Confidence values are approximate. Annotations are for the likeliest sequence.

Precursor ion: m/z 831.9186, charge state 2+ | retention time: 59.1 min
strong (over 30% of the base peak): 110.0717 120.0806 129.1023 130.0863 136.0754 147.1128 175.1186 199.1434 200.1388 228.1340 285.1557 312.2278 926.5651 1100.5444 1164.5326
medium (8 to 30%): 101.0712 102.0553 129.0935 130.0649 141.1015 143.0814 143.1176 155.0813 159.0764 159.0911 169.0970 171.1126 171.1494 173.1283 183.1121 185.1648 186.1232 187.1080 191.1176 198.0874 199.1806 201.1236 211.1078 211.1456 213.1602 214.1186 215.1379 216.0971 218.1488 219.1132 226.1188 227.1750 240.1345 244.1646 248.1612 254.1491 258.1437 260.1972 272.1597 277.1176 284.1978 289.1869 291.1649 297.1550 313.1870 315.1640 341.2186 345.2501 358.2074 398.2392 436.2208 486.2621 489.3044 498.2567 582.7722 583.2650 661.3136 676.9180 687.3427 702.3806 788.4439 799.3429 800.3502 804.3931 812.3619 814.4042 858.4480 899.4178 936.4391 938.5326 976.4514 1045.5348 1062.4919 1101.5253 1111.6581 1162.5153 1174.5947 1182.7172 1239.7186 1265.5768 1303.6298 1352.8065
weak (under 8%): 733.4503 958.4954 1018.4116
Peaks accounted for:
y1 +K 147.1128
y2 +A 218.1488
y3 +A 289.1869
y4 +M[+15.9949] 436.2208
y9 936.4391
y11 +PM 1164.5326
y11 2+ 582.7722
y12 +T 1265.5768
b2 +NL 228.1340
b3 +G 285.1557
b4 +L 398.2392
y1-H2O 129.1023
y1-NH3 130.0863
y2-NH3 201.1236
y3-NH3 272.1597
y8-NH3 804.3931
y11-CH4SO 1100.5444
b2-NH3 211.1078
a2 200.1388
internal GSL-H2O 240.1345
internal GSL 258.1437
internal LGL 284.1978
immonium Q 101.0712
Call: NLGLTPMDQGSLM[+15.9949]AAK, 99%
Formula: C69H119N19O24S2
Calculated monoisotopic mass: 1661.8117 Da
Mass error: +6.6 ppm
Intensity explained: 38%
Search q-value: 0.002
Protein: Metalloreductase STEAP4 (STEAP4, Q687X5)
Protein positions: 172-187
Species: Homo sapiens
Order not fixed by the main ion series: N1-L2, P6-M7, D8-L12

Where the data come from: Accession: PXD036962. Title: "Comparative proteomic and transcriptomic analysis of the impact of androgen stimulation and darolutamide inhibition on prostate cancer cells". The sample comes from Homo sapiens. Androgen-sensitive VCaP prostate cancer cells were stimulated with the synthetic androgen R1881 and treated with the AR antagonist darolutamide, and profiled by label-free proteomics at two time points. The study compares protein responses with transcript responses to androgen stimulation and AR inhibition. Recorded for this sample: strain: VCaP; material: prostate cancer cell line. The enzyme used for digestion was trypsin. Fragmentation was carried out by HCD, with Q Exactive Plus as the instrument.